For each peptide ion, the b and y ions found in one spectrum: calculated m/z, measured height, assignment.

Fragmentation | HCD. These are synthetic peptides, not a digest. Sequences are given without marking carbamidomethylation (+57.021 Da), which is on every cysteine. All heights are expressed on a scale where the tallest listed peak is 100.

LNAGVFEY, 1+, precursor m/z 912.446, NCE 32
182.081 6 y1
228.134 100 b2
299.171 28 b3
311.124 10 y2
356.193 67 b4
455.261 30 b5
458.192 12 y3
602.330 9 b6
731.372 7 b7

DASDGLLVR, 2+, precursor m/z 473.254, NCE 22
175.119 10 y1
187.071 71 b2
274.103 16 b3
274.187 13 y2
380.222 15 y7²⁺
387.271 30 y3
389.130 8 b4
415.740 3 y8²⁺
446.152 3 b5
500.355 9 y4
557.377 40 y5
559.236 6 b6
672.404 39 y6
759.436 100 y7
771.388 2 b8

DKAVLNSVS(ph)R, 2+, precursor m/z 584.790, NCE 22
175.119 17 y1
244.129 64 b2
315.166 37 b3
342.117 11 y2
414.235 64 b4
527.276 100 y9²⁺
528.218 15 y4
641.362 9 b6
642.261 48 y5
755.345 78 y6
827.462 81 b8
854.413 40 y7
925.450 81 y8

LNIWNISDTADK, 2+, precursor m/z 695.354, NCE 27
147.113 2 y1
228.134 100 b2
262.140 4 y2
333.177 3 y3
341.218 25 b3
434.225 9 y4
525.249 3 y9²⁺
527.298 8 b4
549.251 6 y5
581.791 5 y10²⁺
636.284 43 y6
641.341 5 b5
749.368 20 y7
754.425 4 b6
863.411 56 y8
1049.490 70 y9
1162.574 24 y10
1276.617 4 y11

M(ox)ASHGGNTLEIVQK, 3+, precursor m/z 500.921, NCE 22
147.113 6 y1
219.080 2 b2
244.166 1 y4²⁺
275.171 8 y2
308.687 2 y5²⁺
336.132 6 b7²⁺
365.229 7 y6²⁺
374.240 14 y3
386.656 43 b8²⁺
415.753 4 y7²⁺
443.198 11 b9²⁺
487.324 27 y4
507.719 16 b10²⁺
557.214 1 b6
564.261 5 b11²⁺
613.795 3 b12²⁺
616.366 100 y5
641.841 6 y12²⁺
671.257 10 b7
677.360 5 y13²⁺
729.451 20 y6
772.304 37 b8
830.498 3 y7
885.388 4 b9
1014.431 5 b10

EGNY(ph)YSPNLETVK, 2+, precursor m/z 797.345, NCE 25
147.113 13 y1
246.181 3 y2
301.114 5 b3
347.229 13 y3
476.271 19 y4
544.144 10 b4
589.356 3 y5
703.398 4 y6
704.313 14 y11²⁺
707.207 9 b5
732.824 4 y12²⁺
794.239 4 b6
800.451 100 y7
887.483 89 y8
1050.547 58 y9
1293.576 10 y10

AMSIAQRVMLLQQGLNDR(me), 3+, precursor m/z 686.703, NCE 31
189.135 20 y1
203.085 17 b2
290.117 4 b3
418.204 5 y3
531.289 7 y4
551.299 6 b10²⁺
588.310 52 y5
716.369 37 y6
792.936 17 y13²⁺
828.454 53 y14²⁺
844.427 35 y7
857.466 7 b8
884.996 16 y15²⁺
928.512 100 y16²⁺
957.511 13 y8
988.507 18 b9
1101.591 20 b10
1214.675 9 b11

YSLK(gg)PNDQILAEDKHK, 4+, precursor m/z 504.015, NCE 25
147.113 5 y1
206.637 1 y3²⁺
251.103 26 b2
264.150 2 y4²⁺
284.172 7 y2
303.666 21 b4²⁺
352.192 1 b5²⁺
364.187 7 b3
399.547 1 y10³⁺
409.214 3 b6²⁺
412.267 3 y3
420.732 20 y7²⁺
466.727 5 b7²⁺
469.912 53 y12³⁺
477.274 20 y8²⁺
527.294 5 y4
530.757 4 b8²⁺
541.304 13 y9²⁺
550.625 28 y13³⁺
577.297 2 b14³⁺
587.299 4 b9²⁺
588.320 45 y14³⁺
598.817 21 y10²⁺
606.325 29 b4
617.330 33 y15³⁺
655.839 14 y11²⁺
656.336 22 y5
704.365 100 y12²⁺
727.373 21 y6
817.420 3 b6
825.434 9 y13²⁺
840.457 13 y7
932.447 1 b7
953.541 2 y8
1060.506 3 b8
1173.590 1 b9

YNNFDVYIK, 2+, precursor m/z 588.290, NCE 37
147.113 91 y1
260.197 72 y2
278.114 73 b2
392.156 14 b3
423.260 100 y3
522.329 57 y4
637.356 45 y5
654.252 2 b5
753.320 9 b6
784.424 36 y6
898.467 45 y7
1012.510 24 y8

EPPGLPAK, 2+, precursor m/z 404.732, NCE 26
147.113 11 y1
218.150 4 y2
227.103 3 b2
291.684 63 y6²⁺
315.203 57 y3
340.211 6 y7²⁺
428.287 5 y4
485.308 20 y5
582.361 100 y6

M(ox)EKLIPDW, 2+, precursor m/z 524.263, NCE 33
205.097 56 y1
277.085 18 b2
320.124 43 y2
405.180 27 b3
417.177 79 y3
518.264 83 b4
631.348 100 b5
843.428 25 b7

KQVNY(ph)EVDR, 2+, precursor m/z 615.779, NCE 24
175.119 68 y1
257.161 22 b2
290.146 14 y2
356.229 30 b3
389.214 18 y3
438.168 12 y6²⁺
470.272 5 b4
518.257 15 y4
551.732 62 y8²⁺
713.302 5 b5
761.287 17 y5
842.344 12 b6
875.329 53 y6
941.413 9 b7
974.398 100 y7
1056.440 40 b8
1102.456 36 y8